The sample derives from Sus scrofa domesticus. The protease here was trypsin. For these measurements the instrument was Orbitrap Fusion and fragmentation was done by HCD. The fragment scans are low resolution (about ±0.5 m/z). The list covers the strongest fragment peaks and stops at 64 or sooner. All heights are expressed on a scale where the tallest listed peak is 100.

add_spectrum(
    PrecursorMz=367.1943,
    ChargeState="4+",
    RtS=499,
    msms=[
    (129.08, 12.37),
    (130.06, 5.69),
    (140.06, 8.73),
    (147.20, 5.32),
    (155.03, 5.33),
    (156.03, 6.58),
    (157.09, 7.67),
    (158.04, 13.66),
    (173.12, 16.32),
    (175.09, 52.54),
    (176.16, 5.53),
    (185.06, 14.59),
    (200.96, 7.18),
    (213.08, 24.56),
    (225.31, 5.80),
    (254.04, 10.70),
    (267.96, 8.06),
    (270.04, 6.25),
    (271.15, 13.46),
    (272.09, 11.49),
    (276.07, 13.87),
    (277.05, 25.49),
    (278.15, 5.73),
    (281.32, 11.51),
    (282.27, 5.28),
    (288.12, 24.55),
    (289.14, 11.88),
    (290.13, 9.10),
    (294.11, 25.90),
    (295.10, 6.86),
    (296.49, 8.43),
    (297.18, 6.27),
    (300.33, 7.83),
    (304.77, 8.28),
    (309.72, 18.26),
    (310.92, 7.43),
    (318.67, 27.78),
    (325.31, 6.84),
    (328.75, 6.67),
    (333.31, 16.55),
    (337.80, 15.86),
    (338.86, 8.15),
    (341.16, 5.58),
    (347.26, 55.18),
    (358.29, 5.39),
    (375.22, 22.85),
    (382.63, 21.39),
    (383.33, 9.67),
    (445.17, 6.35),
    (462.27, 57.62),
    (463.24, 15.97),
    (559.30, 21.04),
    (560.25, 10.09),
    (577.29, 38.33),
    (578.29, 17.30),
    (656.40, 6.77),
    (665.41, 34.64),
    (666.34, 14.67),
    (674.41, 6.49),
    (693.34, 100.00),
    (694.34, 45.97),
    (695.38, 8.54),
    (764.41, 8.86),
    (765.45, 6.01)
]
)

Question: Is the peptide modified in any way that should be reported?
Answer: No, there is none to report.

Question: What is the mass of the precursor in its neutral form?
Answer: 1464.748 Da, calculated as (m/z − 1.00728) × 4.

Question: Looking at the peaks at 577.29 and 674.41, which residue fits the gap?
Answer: The gap equals 97.12 and corresponds to proline (P), which has a residue mass of 97.05.

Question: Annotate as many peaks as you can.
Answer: {"693.34": "b7", "462.27": "y4", "347.26": "b7++", "175.09": "y1", "694.34": "b7 isotope", "577.29": "y5", "318.67": "b6++", "294.11": "b2", "288.12": "y2", "375.22": "y3", "559.30": "y5-H2O", "578.29": "y5 isotope", "463.24": "y4 isotope", "337.80": "y6++", "158.04": "y1-NH3", "271.15": "y2-NH3", "157.09": "y1-H2O", "674.41": "y6", "358.29": "y3-NH3"}

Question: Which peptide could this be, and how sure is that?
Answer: HRPSTGGVPDSSIR [99%]

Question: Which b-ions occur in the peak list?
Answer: b2, b6 and b7.